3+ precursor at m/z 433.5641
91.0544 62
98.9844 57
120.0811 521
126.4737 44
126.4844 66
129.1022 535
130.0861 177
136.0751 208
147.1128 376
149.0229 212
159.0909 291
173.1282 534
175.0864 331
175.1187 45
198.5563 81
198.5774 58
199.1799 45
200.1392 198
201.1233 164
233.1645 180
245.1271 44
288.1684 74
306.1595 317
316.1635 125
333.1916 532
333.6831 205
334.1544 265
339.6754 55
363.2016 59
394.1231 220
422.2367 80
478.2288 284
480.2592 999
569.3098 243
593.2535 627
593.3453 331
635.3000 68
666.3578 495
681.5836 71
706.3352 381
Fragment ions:
y1: 147.1128
y2: 333.1916
y3: 480.2592
y4: 593.3453
b2: 200.1392
b3: 363.2016
b4: 478.2288
b5: 593.2535
b6: 706.3352
y1-H2O: 129.1022
y1-NH3: 130.0861
y2-NH3: 316.1635
internal FW-CO: 306.1595
internal FW: 334.1544
internal YDD: 394.1231
immonium F: 120.0811
immonium Y: 136.0751
immonium W: 159.0909
First choice: AKYDDLIFWK [very high]
Modified residues: none; Chemical formula: C64H91N13O16; Theoretical neutral mass: 1297.6707 Da; Precursor mass error: -0.2 ppm; Share of listed intensity explained: 67%; Bond coverage: 8 of 9; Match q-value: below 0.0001; Source protein: Protoporphyrinogen oxidase (SMACR_04608, A0A8S9A287); Protein's organism: Sordaria macrospora; Observed mass: 1297.670 Da; Order taken from the database: A1-K2

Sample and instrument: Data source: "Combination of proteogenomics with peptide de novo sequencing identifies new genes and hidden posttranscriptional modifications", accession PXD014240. Sampled organism(s): Sordaria macrospora. Experimental condition: strain: R19027 (wild type); genotype: wild type; genome: PRJNA391581; material: mycelium; time: 7 days; medium: BMM liquid medium; method: trypsin digestion, pH 8. Digestion enzyme: trypsin.